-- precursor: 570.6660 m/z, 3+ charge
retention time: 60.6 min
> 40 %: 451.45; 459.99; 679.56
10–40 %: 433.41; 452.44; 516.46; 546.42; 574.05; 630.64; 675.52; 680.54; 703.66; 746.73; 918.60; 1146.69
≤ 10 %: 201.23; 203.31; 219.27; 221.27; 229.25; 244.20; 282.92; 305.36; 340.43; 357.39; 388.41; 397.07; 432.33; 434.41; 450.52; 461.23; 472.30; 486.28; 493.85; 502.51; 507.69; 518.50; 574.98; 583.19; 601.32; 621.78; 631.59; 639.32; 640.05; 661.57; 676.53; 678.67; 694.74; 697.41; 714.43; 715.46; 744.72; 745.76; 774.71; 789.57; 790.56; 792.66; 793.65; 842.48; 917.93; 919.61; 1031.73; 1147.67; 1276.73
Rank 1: [iTRAQ8plex]-QLENELDLK[iTRAQ8plex] (almost certain)
Modifications: an iTRAQ 8-plex tag on the N-terminus and an iTRAQ 8-plex tag on K9 | Error: -3.4 ppm | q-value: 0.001 | Protein: Golgi SNAP receptor complex member 1 (Gosr1, Q62931) | Position in protein: 18-26
What each peak is: y1 at 451.45; y3 at 679.56; b5++ at 459.99; b5 at 918.60; b1 at 433.41; b7++ or y7-H2O++ at 574.05; b7 at 1146.69; b3 at 675.52; b6++ at 516.46; b8++ or y8-H2O++ at 630.64; y1 iso1 at 452.44; y3 iso1 at 680.54; b2 at 546.42; b5 iso1 at 919.61; b7 iso1 at 1147.67; y4 at 792.66; y3-H2O at 661.57; y2++ at 282.92; b4 at 789.57; y4++ at 397.07; b3 iso1 at 676.53; y4 iso1 at 793.65; y7++ at 583.19; y3++ at 340.43; b6 at 1031.73; y4-H2O at 774.71; b4 iso1 at 790.56

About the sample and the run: The sample was taken from Rattus rattus. Conditions of this sample: material: INS-1E insulinoma cells; strain: INS-1E. Peptides were generated by digestion with trypsin. MS2 spectra: CID, acquired on LTQ Orbitrap Velos. Expect fragment mass errors of up to 0.5 m/z.